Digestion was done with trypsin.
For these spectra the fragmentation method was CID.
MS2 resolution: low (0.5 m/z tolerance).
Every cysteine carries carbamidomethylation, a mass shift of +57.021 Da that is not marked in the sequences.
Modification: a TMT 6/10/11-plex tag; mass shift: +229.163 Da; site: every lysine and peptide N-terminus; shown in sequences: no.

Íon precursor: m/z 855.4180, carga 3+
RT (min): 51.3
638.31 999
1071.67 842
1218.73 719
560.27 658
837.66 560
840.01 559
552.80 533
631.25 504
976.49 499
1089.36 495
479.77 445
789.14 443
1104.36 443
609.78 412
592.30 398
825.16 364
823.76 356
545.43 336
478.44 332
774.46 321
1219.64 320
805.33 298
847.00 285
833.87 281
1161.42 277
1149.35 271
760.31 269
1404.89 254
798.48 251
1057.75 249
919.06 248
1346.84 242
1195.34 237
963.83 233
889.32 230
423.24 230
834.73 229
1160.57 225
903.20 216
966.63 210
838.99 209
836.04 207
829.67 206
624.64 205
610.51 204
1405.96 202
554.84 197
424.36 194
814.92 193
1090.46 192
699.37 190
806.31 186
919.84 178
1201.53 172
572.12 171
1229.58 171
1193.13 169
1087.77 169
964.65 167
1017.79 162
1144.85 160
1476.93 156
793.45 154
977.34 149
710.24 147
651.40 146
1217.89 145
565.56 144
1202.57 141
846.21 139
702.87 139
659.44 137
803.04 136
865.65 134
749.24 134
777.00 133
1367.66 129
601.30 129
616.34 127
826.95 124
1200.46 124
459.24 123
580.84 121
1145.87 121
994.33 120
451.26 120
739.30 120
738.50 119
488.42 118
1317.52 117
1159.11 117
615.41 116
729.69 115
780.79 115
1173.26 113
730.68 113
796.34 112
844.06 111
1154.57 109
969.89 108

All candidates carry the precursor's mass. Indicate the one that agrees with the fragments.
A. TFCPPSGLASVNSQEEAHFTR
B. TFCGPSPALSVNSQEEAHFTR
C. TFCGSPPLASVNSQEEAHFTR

Option A.

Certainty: 0.99
Matched peaks: y3 423.24, b2 478.44, y9^2 552.80, y4 560.27, y10^2 609.78, b10^2 624.64, y5 631.25, b3 638.31, y11^2 659.44, y12^2 702.87, y13^2 738.50, y6 760.31, b13^2 774.46, y15^2 823.76, y7 889.32, b15^2 903.20, b7 976.49, b7 iso1 977.34, b18^2 1071.67, b8 1089.36, b8 iso1 1090.46, y9 1104.36, b9 1160.57, y10 1218.73, y10 iso1 1219.64, y11 1317.52